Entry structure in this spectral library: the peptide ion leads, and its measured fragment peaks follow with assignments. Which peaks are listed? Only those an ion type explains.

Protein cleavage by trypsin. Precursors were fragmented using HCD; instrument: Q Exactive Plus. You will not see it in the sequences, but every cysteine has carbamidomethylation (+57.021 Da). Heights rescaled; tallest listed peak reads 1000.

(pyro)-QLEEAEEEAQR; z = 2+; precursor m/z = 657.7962
101.07		686 <immonium Q>
102.06		878 <immonium E>
175.12		1000 <y1>
197.13		816 <a2>
225.12		539 <b2>
354.17		685 <b3>
374.21		499 <y3>
503.26		457 <y4>
632.30		761 <y5>
761.34		383 <y6>
832.38		604 <y7>
961.42		336 <y8>
Estimated probability: 99%